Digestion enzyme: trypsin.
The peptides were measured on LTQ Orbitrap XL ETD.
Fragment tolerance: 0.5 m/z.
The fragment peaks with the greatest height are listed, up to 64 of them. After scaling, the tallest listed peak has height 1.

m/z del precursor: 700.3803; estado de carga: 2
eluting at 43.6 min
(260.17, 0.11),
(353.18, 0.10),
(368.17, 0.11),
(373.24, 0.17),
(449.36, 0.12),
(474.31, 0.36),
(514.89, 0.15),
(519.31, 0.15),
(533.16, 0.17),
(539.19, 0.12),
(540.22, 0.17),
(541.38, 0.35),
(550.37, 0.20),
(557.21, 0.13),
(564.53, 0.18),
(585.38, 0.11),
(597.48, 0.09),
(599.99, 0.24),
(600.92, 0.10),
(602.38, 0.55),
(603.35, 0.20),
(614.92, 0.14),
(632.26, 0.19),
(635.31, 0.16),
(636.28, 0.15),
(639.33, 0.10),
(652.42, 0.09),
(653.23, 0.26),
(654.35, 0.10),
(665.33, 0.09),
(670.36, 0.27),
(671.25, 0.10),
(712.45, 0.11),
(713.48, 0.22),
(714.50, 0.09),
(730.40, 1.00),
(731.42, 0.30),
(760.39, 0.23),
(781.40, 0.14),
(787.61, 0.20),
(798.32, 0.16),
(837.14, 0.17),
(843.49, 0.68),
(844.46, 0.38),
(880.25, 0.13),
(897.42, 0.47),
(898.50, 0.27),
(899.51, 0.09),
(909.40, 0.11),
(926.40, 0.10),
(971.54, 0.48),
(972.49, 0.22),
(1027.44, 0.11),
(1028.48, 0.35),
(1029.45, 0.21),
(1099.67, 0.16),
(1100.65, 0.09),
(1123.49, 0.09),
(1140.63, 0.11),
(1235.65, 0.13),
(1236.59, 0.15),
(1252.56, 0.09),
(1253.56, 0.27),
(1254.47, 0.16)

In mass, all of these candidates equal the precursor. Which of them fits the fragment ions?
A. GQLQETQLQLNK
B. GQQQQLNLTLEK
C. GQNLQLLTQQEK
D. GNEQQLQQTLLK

Selected: D, GNEQQLQQTLLK.

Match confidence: 99%
Annotated peaks:
- y2, 260.17
- y3, 373.24
- y4, 474.31
- y5, 602.38
- y6, 730.40
- y7, 843.49
- y8, 971.54
- y9, 1099.67
- y9^2, 550.37
- y10^2, 614.92
- b5, 557.21
- b6, 670.36
- b7, 798.32
- b8, 926.40
- b9, 1027.44
- b10, 1140.63
- b11, 1253.56
- y9-H2O^2, 541.38
- b5-H2O, 539.19
- b5-NH3, 540.22
- b6-NH3, 653.23
- b7-NH3, 781.40
- b8-NH3, 909.40
- b10-NH3, 1123.49
- b11-H2O, 1235.65
- b11-NH3, 1236.59
- y5 M+1, 603.35
- b6-NH3 M+1, 654.35
- b6 M+1, 671.25
- y6 M+1, 731.42
- y7 M+1, 844.46
- y8 M+1, 972.49
- y9 M+1, 1100.65
- b11 M+1, 1254.47